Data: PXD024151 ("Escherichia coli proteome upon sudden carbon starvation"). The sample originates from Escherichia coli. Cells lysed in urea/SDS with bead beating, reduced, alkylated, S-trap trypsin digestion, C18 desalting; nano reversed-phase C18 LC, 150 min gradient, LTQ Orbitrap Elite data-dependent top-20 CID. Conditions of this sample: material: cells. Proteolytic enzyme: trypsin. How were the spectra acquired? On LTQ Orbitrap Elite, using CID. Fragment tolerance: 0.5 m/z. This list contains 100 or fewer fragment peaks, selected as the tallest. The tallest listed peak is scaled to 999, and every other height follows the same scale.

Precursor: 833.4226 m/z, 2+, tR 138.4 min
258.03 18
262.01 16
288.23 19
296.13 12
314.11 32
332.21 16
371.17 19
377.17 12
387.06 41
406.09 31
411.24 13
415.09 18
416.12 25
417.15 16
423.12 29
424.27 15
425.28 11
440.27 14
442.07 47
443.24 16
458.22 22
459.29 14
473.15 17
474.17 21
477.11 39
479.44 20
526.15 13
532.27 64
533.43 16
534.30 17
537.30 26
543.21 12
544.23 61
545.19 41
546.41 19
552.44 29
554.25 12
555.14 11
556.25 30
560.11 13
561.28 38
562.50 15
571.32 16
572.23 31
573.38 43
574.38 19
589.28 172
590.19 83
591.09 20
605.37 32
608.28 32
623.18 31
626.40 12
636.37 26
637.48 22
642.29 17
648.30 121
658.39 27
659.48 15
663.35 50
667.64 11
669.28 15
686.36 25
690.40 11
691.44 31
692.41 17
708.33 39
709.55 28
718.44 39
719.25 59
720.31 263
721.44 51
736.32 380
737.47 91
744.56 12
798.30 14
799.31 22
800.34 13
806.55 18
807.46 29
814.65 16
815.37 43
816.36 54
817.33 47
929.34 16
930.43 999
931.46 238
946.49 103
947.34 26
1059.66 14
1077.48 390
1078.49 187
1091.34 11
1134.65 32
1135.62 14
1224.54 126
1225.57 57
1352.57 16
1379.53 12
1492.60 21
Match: AIEQFFPIGMDEIR
Match confidence: 99%
Molecular formula: C76H116N18O22S
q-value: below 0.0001
Source protein: Lipopolysaccharide core biosynthesis protein WaaS (waaS, P27126)
Residues: 131-144
Organism: Escherichia coli
Measured neutral mass: 1664.831 Da
Order taken from the database: A1-E3, P7-I8, D11-R14
Assigned peaks: b_3 (314.11), b_4 (442.07), b_4+i (443.24), y_4 (532.27), y_4+i (533.43), a_5 (561.28), b_5-NH3 (572.23), b_5 (589.28), b_5+i (590.19), y_5 (663.35), a_6 (708.33), b_6-H2O (718.44), b_6-NH3 (719.25), y_6 (720.31), y_6+i (721.44), b_6 (736.32), b_6+i (737.47), y_8 (930.43), y_8+i (931.46), b_8 (946.49), b_8+i (947.34), y_9 (1077.48), y_9+i (1078.49), b_10 (1134.65), b_10+i (1135.62), y_10 (1224.54), y_10+i (1225.57)